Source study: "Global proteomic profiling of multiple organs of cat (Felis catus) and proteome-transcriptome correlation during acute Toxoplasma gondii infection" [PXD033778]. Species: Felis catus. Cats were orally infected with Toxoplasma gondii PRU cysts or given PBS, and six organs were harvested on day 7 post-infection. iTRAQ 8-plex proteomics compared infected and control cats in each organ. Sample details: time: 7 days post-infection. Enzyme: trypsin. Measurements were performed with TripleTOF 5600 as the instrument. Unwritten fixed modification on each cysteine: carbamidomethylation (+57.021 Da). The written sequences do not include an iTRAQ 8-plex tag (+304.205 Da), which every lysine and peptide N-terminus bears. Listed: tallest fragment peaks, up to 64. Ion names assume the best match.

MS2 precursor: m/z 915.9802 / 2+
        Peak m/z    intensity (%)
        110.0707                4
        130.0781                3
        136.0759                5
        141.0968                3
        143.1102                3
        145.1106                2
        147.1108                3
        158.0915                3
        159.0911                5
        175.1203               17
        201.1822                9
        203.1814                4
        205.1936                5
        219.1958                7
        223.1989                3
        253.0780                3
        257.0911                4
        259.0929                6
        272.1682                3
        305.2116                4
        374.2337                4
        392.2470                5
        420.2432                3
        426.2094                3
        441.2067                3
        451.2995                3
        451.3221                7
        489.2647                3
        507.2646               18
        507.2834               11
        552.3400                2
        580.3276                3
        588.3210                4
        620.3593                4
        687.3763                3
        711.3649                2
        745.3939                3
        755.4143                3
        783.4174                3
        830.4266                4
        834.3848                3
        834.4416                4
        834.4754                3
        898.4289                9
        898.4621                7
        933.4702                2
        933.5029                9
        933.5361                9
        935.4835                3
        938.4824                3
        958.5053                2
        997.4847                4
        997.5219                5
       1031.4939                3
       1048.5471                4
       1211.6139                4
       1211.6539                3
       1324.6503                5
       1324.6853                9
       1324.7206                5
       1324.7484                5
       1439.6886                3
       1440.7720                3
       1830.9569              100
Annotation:
175.1203 → y1 +R
588.3210 → y5
687.3763 → y6 +V
834.4416 → y7 +F
933.5029 → y8 +V
1048.5471 → y9 +D
1211.6139 → y10 +Y
1324.6853 → y11 +L
1439.6886 → y12 +D
392.2470 → b1 +S
507.2646 → b2 +D
620.3593 → b3 +L
783.4174 → b4 +Y
898.4621 → b5 +D
997.5219 → b6 +V
158.0915 → y1-NH3
711.3649 → y12-H2O^2
489.2647 → b2-H2O
1830.9569 → precursor
136.0759 → Imm-Y
305.2116 → tag ion
Best hit: SDLYDVFVNLADR, 0.99
Molecular formula: C75[13C]7H127N20[15N]O26
Calculated mass: 1829.9466 Da
Share of listed intensity explained: 55%
Bonds covered: 9 of 12
From protein: DENN domain containing 10 (DENND10, A0ABI7WSL8)
Location: 279-291
Neutral mass: 1829.946 Da
Stretches of unproven order: N9-D12